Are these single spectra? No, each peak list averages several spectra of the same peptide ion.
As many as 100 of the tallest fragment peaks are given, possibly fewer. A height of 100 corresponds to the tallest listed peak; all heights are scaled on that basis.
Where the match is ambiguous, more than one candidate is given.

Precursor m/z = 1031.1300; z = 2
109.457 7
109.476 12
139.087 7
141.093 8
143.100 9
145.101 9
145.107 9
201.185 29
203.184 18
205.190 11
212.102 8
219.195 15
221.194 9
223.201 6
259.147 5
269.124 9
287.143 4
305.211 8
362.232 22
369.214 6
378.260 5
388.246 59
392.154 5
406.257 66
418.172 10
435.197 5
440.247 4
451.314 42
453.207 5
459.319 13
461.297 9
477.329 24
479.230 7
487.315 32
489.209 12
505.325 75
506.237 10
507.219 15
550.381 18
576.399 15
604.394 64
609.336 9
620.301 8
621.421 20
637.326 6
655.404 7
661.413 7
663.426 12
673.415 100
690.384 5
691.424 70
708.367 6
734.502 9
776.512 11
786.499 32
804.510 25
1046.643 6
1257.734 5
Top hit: [iTRAQ8plex]-TVVSIPNGPSALAVK[iTRAQ8plex] (confidence 99%)
Modifications: an iTRAQ 8-plex tag on the N-terminus and an iTRAQ 8-plex tag on K15
Chemical formula: C79[13C]14H161N23[15N]2O26
Share of listed intensity explained: 64%
Backbone bonds with an ion: 10 of 14
Fragment assignments: {"PN internal": 212.102, "PNG internal": 269.124, "whole tag": 305.211, "PSAL internal": 369.214, "a1": 378.260, "b1": 406.257, "PSALA internal": 440.247, "y1": 451.314, "PNGPS internal": 453.207, "a2": 477.329, "b2-H2O": 487.315, "b2": 505.325, "y2": 550.381, "a3": 576.399, "b3": 604.394, "y3": 621.421, "a4": 663.426, "b4-H2O": 673.415, "b4": 691.424, "y4": 734.502, "a5": 776.512, "b5-H2O": 786.499, "b5": 804.510, "y8": 1046.643, "y10": 1257.734}

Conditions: The biological material was derived from Arabidopsis thaliana. Tandem mass spectra were obtained by HCD.